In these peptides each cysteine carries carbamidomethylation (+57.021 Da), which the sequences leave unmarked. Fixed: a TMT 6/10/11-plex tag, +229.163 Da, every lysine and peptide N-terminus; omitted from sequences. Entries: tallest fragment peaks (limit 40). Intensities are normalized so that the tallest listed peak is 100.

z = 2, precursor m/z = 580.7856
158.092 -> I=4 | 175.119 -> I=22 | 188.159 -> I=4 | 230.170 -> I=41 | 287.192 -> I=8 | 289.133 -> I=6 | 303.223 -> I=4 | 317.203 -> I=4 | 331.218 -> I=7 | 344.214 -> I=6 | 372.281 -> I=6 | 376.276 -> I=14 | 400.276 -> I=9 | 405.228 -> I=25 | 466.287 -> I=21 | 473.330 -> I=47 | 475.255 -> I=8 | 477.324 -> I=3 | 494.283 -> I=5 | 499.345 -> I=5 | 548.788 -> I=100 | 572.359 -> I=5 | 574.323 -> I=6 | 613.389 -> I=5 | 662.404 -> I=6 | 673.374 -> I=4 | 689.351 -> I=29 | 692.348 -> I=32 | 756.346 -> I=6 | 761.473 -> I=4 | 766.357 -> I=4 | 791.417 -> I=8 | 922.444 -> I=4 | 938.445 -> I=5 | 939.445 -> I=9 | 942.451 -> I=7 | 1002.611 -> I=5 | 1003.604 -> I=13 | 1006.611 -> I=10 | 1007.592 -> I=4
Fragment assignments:
  175.119 y1+ +R
  405.228 y3+ +VM
  331.218 b1+ +T
  494.283 b2+ +Y
  756.346 b4+ +M[+15.9949]D
  158.092 y1-NH3+
  289.133 y2-NH3+
  766.357 y6-CH4SO+
  692.348 b4-CH4SO+
  791.417 b5-CH4SO+
  303.223 a1+
  466.287 a2+
  548.788 prec-CH4SO++
  230.170 intact tag
Proposed peptide: TYM[+15.9949]DVMR
Match confidence: very likely, 95%
PTMs: oxidation on M3
Formula: C46[13C]4H82N11[15N]O15S2
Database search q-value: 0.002
Neutral mass: 1159.557 Da

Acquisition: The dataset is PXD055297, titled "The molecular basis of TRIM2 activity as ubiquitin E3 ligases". The study covers Homo sapiens and Mus musculus. The sample: method: TMT isobaric labelling, high pH reversed-phase fractionation, nanoLC-MS/MS DDA; fraction: fraction 11. Digestion was done with trypsin. Fragmentation method: HCD.